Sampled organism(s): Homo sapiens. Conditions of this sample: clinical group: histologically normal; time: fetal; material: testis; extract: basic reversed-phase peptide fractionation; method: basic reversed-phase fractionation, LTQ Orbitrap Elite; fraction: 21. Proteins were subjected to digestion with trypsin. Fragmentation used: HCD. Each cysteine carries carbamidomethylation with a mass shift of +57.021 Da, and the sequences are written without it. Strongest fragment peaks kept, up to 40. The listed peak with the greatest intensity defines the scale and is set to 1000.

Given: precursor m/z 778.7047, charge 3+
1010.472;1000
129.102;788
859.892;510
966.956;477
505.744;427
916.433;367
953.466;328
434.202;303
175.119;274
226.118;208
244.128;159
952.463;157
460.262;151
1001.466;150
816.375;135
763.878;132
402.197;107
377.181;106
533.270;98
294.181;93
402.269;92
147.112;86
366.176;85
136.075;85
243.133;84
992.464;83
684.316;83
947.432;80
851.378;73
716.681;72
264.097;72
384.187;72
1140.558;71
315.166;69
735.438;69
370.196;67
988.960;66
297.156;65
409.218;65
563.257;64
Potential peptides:
* ADKSTLSTYLEDCKFDRER: 99%
Precursor mass error: -1.5 ppm | Intensity explained: 60% | Backbone bonds with an ion: 11 of 18 | Precursor neutral mass: 2333.092 Da | Residues whose order the peaks leave open: A1-D2, T8-Y9, L10-E11, C13-D16, R17-E18
Fragment assignments: 1010.472 (y7); 859.892 (y13²⁺); 966.956 (y15²⁺); 505.744 (y7²⁺); 916.433 (y14²⁺); 175.119 (y1); 244.128 (internal DK); 460.262 (y3); 1001.466 (y16-H2O²⁺); 816.375 (y12²⁺); 402.197 (b4); 136.075 (imm(Y)); 243.133 (internal LE); 992.464 (y7-H2O); 684.316 (y10²⁺); 851.378 (y13-NH3²⁺); 716.681 (y17³⁺); 384.187 (b4-H2O); 315.166 (b3); 297.156 (b3-H2O); 563.257 (y8²⁺)